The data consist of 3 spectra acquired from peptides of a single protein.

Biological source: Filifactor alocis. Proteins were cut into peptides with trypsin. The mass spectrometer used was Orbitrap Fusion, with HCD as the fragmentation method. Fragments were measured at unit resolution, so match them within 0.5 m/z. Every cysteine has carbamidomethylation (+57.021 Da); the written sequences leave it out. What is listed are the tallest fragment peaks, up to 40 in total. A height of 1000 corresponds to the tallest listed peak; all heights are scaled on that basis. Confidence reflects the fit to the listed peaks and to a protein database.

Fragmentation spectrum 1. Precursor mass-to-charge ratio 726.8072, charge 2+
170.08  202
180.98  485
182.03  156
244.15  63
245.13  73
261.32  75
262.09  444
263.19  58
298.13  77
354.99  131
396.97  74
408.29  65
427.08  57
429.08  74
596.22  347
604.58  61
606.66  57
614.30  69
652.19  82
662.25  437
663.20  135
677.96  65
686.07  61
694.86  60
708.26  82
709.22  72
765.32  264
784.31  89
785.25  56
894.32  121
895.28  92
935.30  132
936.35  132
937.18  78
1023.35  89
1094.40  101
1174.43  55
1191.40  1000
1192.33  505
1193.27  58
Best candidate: NM(ox)PAEEGNADFNK
Match confidence: high
Fragment ions:
170.08  202 n/a
180.98  485 n/a
182.03  156 n/a
244.15  63 n/a
245.13  73 b(2)-NH3
261.32  75 n/a
262.09  444 b(2)
263.19  58 n/a
298.13  77 n/a
354.99  131 y(6) 2+
396.97  74 n/a
408.29  65 y(3)
427.08  57 n/a
429.08  74 n/a
596.22  347 y(11) 2+
604.58  61 n/a
606.66  57 n/a
614.30  69 n/a
652.19  82 n/a
662.25  437 n/a
663.20  135 n/a
677.96  65 n/a
686.07  61 n/a
694.86  60 n/a
708.26  82 y(6)
709.22  72 n/a
765.32  264 y(7)
784.31  89 n/a
785.25  56 n/a
894.32  121 y(8)
895.28  92 n/a
935.30  132 n/a
936.35  132 n/a
937.18  78 n/a
1023.35  89 y(9)
1094.40  101 y(10)
1174.43  55 n/a
1191.40  1000 y(11)
1192.33  505 n/a
1193.27  58 n/a

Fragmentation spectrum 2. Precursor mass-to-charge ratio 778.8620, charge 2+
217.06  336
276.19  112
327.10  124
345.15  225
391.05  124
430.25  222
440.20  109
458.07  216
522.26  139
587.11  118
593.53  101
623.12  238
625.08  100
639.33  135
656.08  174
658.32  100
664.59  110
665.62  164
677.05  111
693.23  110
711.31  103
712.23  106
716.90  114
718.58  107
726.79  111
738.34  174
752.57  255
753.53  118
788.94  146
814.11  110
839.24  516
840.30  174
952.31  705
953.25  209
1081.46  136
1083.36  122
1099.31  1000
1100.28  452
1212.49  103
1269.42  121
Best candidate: TDAGLFLTDTMDEK
Match confidence: high
Fragment ions:
217.06  336 b(2)
276.19  112 y(2)
327.10  124 b(4)-H2O
345.15  225 b(4)
391.05  124 y(3)
430.25  222 a(5)
440.20  109 b(5)-H2O
458.07  216 b(5)
522.26  139 y(4)
587.11  118 b(6)-H2O
593.53  101 n/a
623.12  238 y(5)
625.08  100 n/a
639.33  135 n/a
656.08  174 n/a
658.32  100 n/a
664.59  110 n/a
665.62  164 n/a
677.05  111 n/a
693.23  110 n/a
711.31  103 n/a
712.23  106 n/a
716.90  114 n/a
718.58  107 n/a
726.79  111 n/a
738.34  174 y(6)
752.57  255 n/a
753.53  118 n/a
788.94  146 n/a
814.11  110 n/a
839.24  516 y(7)
840.30  174 y(7) isotope
952.31  705 y(8)
953.25  209 y(8) isotope
1081.46  136 y(9)-H2O
1083.36  122 n/a
1099.31  1000 y(9)
1100.28  452 y(9) isotope
1212.49  103 y(10)
1269.42  121 y(11)

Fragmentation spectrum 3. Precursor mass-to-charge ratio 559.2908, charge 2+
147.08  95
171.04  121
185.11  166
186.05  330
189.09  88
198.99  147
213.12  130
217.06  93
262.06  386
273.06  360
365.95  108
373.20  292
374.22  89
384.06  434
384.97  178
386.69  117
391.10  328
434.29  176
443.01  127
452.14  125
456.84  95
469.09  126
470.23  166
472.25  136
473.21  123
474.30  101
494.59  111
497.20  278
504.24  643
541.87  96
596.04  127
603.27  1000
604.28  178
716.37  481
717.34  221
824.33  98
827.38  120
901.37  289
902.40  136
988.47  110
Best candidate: ESGQIVIEDK
Match confidence: high
Fragment ions:
147.08  95 y(1)
171.04  121 n/a
185.11  166 n/a
186.05  330 n/a
189.09  88 a(2)
198.99  147 b(2)-H2O
213.12  130 n/a
217.06  93 b(2)
262.06  386 y(2)
273.06  360 n/a
365.95  108 n/a
373.20  292 y(3)-H2O
374.22  89 y(3)-H2O isotope
384.06  434 b(4)-H2O
384.97  178 n/a
386.69  117 n/a
391.10  328 y(3)
434.29  176 n/a
443.01  127 n/a
452.14  125 n/a
456.84  95 n/a
469.09  126 n/a
470.23  166 n/a
472.25  136 n/a
473.21  123 n/a
474.30  101 n/a
494.59  111 n/a
497.20  278 b(5)-H2O
504.24  643 y(4)
541.87  96 n/a
596.04  127 n/a
603.27  1000 y(5)
604.28  178 y(5) isotope
716.37  481 y(6)
717.34  221 y(6) isotope
824.33  98 n/a
827.38  120 y(7)-NH3
901.37  289 y(8)
902.40  136 y(8) isotope
988.47  110 y(9)

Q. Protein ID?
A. Lipoprotein (HMPREF0389_01610, D6GU20).

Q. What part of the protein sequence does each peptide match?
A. ESGQIVIEDK (69-78), NMPAEEGNADFNK (79-91), TDAGLFLTDTMDEK (165-178).

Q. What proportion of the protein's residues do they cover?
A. 16%, that is 37 of 236 residues.